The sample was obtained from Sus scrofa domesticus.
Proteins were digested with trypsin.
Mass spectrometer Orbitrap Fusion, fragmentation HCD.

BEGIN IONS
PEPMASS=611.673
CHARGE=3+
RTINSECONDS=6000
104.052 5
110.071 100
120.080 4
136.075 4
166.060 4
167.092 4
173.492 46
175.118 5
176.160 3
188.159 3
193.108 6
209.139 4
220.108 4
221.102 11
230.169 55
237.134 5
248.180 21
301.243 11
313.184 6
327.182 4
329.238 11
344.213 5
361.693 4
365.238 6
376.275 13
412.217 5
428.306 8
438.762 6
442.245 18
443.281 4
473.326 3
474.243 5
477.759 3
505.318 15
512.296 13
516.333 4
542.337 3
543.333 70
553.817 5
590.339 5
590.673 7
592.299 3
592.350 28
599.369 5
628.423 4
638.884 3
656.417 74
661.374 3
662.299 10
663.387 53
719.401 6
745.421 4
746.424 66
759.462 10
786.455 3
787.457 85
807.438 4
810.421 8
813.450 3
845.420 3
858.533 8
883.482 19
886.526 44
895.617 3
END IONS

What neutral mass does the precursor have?
1831.997 Da, from (m/z − 1.00728) × 3.

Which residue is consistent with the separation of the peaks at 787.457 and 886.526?
Between the peaks lies a gap of 99.069, matching valine (V), for which the residue mass is 99.068.

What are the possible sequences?
* [TMT6plex]-VVDLMVHM[Oxidation]ASK[TMT6plex]E (confidence 99%)

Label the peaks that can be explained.
104.052 (immonium M), 110.071 (immonium H), 209.139 (VH-CO internal), 230.169 (intact tag), 237.134 (VH internal), 301.243 (a1), 329.238 (b1), 428.306 (b2), 442.245 (y6-CH4SO++), 474.243 (y6++), 505.318 (y2), 512.296 (b7++), 516.333 (ASK[TMT6plex] internal), 543.333 (b3), 590.339 (precursor-CH4SO+++), 590.673 (precursor-CH4SO+++ isotope), 592.350 (y3), 628.423 (a4), 656.417 (b4), 663.387 (y4), 746.424 (y5-CH4SO), 759.462 (a5), 787.457 (b5), 810.421 (y5), 858.533 (a6), 883.482 (y6-CH4SO), 886.526 (b6)

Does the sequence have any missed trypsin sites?
The count is 1, after K11.